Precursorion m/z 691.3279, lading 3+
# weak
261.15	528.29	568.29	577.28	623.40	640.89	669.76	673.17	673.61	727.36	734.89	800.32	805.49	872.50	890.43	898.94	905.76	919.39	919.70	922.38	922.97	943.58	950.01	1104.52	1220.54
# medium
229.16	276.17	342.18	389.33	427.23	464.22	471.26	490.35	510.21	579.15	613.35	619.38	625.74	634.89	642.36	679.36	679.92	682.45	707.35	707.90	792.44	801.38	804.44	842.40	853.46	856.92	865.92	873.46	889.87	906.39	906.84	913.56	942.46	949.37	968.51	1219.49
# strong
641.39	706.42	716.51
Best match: VEIEGLYDGQDFSETLTR 99%
Calculated monoisotopic mass: 2070.9746 Da; Bonds covered: 14 of 17; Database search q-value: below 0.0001; From protein: Uncharacterized protein (AB1Y20_014575, A0AB34IES0); Location: 301-318; Neutral mass: 2070.962 Da
Identified fragments: {"y2+": 276.17, "y3+": 389.33, "y4+": 490.35, "y5+": 619.38, "y6+": 706.42, "y7+": 853.46, "y7++": 427.23, "y8+": 968.51, "y10++": 577.28, "y11++": 634.89, "y12++": 716.51, "y14++": 801.38, "y15++": 865.92, "y16++": 922.38, "b2+": 229.16, "b3+": 342.18, "b4+": 471.26, "b5+": 528.29, "b6+": 641.39, "b7+": 804.44, "b8+": 919.39, "b10+": 1104.52, "b11+": 1219.49, "b13++": 727.36, "b15++": 842.40, "b16++": 898.94, "y11-H2O++": 625.74, "y16-H2O++": 913.56, "b6-H2O+": 623.40, "b16-H2O++": 889.87, "a6+": 613.35, "b6+ isotope": 642.36, "y6+ isotope": 707.35, "b7+ isotope": 805.49, "b11+ isotope": 1220.54}

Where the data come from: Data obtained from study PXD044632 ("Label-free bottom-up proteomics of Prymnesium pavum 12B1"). The sample comes from Prymnesium parvum. Experimental condition: strain: 12B1; material: lyophilized cell pellet; extract: tryptic peptides (urea/SDS lysate). Proteins were subjected to digestion with trypsin. Instrument: Orbitrap Fusion, CID. Fragment m/z values are accurate only to about 0.5.